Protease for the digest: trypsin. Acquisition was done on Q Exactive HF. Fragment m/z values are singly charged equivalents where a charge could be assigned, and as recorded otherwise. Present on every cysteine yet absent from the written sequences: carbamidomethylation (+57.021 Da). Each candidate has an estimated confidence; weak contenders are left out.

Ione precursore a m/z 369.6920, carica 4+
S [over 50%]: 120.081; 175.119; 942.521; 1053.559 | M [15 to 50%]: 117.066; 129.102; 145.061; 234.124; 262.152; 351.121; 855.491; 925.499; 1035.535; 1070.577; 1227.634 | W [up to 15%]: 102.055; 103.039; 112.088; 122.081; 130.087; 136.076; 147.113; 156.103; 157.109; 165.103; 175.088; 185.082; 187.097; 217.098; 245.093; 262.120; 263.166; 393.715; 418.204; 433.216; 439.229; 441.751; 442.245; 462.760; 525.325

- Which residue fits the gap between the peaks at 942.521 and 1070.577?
  The difference is 128.056, which corresponds to glutamine (Q), residue mass 128.059.

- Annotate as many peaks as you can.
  {"y8": 942.521, "y9-NH3": 1053.559, "imm F": 120.081, "y1": 175.119, "y9": 1070.577, "a2": 117.066, "y8-NH3": 925.499, "b2": 145.061, "int. NF-CO": 234.124, "y7": 855.491, "y8-H2O²⁺": 462.760, "int. SSSR": 418.204, "int. NF": 262.120, "y4²⁺": 263.166, "y4": 525.325, "y1-H2O": 157.109, "imm R-NH3": 112.088}

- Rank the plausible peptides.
  GSNFQSSSRPPRR
Probability correct: 99%

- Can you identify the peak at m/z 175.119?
  m/z 175.119: y1, the last residue (R), charge 1+.

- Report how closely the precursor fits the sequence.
  Calculation gives m/z 369.6920, hence an error of 0.0 ppm.

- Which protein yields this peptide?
  Eukaryotic translation initiation factor 4B (TIF3, P34167, Saccharomyces cerevisiae), residues 293 to 305.

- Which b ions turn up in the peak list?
  b2.